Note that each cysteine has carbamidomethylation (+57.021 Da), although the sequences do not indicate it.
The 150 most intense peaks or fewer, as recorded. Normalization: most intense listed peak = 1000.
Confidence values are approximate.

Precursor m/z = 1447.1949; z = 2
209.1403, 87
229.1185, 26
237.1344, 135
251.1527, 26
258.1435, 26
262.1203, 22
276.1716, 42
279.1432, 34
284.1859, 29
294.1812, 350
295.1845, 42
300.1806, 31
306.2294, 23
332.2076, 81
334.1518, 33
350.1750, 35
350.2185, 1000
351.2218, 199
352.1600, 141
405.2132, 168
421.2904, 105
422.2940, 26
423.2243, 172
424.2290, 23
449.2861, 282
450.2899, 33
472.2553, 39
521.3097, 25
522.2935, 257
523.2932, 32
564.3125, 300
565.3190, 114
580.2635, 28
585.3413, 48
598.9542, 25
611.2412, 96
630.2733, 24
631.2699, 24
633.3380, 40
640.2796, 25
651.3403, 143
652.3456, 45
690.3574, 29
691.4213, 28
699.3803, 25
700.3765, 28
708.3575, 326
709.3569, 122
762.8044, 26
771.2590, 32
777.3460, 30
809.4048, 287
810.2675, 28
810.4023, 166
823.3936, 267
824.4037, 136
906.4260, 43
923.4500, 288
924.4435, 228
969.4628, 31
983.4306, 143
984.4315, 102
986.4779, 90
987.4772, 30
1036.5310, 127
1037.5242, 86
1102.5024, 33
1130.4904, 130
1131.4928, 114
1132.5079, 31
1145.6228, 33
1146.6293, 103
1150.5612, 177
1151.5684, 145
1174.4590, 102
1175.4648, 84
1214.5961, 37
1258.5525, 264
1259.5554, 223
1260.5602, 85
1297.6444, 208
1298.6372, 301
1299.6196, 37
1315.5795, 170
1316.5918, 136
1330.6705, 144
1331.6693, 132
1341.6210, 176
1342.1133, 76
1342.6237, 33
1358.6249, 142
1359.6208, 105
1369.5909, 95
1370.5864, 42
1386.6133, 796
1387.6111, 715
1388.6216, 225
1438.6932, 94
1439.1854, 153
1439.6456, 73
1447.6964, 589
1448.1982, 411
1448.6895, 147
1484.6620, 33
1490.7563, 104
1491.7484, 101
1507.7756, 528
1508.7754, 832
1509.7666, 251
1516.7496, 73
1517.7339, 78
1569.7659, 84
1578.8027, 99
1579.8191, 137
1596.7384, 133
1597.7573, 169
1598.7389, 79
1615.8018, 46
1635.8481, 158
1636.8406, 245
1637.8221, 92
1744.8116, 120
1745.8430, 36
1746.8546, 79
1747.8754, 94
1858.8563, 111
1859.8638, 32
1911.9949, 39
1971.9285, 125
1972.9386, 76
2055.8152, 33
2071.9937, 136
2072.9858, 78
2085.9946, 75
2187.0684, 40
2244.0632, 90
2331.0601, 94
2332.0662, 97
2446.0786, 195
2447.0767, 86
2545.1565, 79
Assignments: 209.1403 = int. HV-CO; 229.1185 = int. EV; 237.1344 = int. HV; 251.1527 = int. LH; 262.1203 = int. FN; 276.1716 = y2-H2O+; 294.1812 = y2+; 295.1845 = y2+ isotope; 332.2076 = b3-H2O+; 350.2185 = b3+; 351.2218 = b3+ isotope; 352.1600 = int. HVD; 405.2132 = y3-H2O+; 421.2904 = a4+; 422.2940 = a4+ isotope; 423.2243 = y3+; 424.2290 = y3+ isotope; 449.2861 = b4+; 450.2899 = b4+ isotope; 472.2553 = int. PIFN; 522.2935 = y4+; 523.2932 = y4+ isotope; 564.3125 = b5+; 565.3190 = b5+ isotope; 585.3413 = int. PIFNL; 633.3380 = b6-H2O+; 651.3403 = b6+; 652.3456 = b6+ isotope; 690.3574 = b7-H2O+; 699.3803 = int. PIFNLN; 708.3575 = b7+; 709.3569 = b7+ isotope; 809.4048 = y7+; 810.4023 = y7+ isotope; 823.3936 = b8+; 824.4037 = b8+ isotope; 906.4260 = y8-NH3+; 923.4500 = y8+; 983.4306 = b9+; 984.4315 = b9+ isotope; 1036.5310 = y9+; 1102.5024 = a10+; 1130.4904 = b10+; 1131.4928 = b10+ isotope; 1150.5612 = y10+; 1151.5684 = y10+ isotope; 1258.5525 = b11+; 1259.5554 = b11+ isotope; 1260.5602 = b11+ 2nd isotope; 1297.6444 = y11+; 1298.6372 = y11+ isotope; 1315.5795 = b12+; 1316.5918 = b12+ isotope; 1358.6249 = a13+; 1359.6208 = a13+ isotope; 1369.5909 = b13-NH3+; 1370.5864 = b13-NH3+ isotope; 1386.6133 = b13+; 1387.6111 = b13+ isotope; 1388.6216 = b13+ 2nd isotope; 1438.6932 = precursor-NH3++; 1439.1854 = precursor-NH3++ isotope; 1490.7563 = y13-NH3+; 1491.7484 = y13-NH3+ isotope; 1507.7756 = y13+; 1508.7754 = y13+ isotope; 1509.7666 = y13+ 2nd isotope; 1578.8027 = y14+; 1579.8191 = y14+ isotope; 1596.7384 = b15+; 1635.8481 = y15+; 1636.8406 = y15+ isotope; 1746.8546 = y16-NH3+
First choice: VLHVDSGDCFQGAPIFNLNTGEVEFK (99%)
Modifications: only the fixed ones
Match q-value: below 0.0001
Source protein: 5'-nucleotidase family protein (MXAN_2661, Q1D8Z3)
Species: Myxococcus xanthus
Precursor neutral mass: 2892.375 Da
Residues whose order the peaks leave open: V1-H3, P14-I15, T20-E22, F25-K26

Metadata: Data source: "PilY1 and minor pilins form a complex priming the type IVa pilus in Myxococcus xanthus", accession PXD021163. In terms of species, the sample is from Myxococcus xanthus DK 1622. Proteolysis was carried out with trypsin. Measurements were performed with Q Exactive as the instrument.